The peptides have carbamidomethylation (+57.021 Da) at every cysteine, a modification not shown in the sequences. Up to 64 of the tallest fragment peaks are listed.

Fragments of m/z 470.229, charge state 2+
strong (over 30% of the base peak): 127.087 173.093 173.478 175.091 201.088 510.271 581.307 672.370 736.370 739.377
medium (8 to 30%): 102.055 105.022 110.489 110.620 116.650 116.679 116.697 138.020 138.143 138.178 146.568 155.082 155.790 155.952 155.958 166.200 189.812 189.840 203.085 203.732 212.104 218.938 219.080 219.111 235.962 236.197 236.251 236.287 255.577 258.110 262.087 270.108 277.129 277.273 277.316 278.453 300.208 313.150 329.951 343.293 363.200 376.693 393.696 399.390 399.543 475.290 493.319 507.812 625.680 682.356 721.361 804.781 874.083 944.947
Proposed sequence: AEGTAFTSR, 99%
Chemical formula: C39H62N12O15; Intensity explained: 32%; Termini: one end was not made by the enzyme
Ions assigned: 363.200 = y_3, 510.271 = y_4, 581.307 = y_5, 682.356 = y_6, 739.377 = y_7, 201.088 = b_2, 258.110 = b_3, 721.361 = y_7-H2O, 173.093 = a_2, 102.055 = immonium E

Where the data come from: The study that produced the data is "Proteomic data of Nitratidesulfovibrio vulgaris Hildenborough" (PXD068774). Source organism: Nitratidesulfovibrio vulgaris str. Hildenborough. Sample details: strain: Hildenborough DSM 644; material: whole cell pellet; treatment: no sulfamethoxazole; dose: 0 µM; medium: hydrogen, acetate, sulfate; time: day 31, late stationary phase; extract: tryptic digest of crude extract. Proteolysis: trypsin. The mass spectrometer used was Orbitrap Fusion, with HCD as the fragmentation method.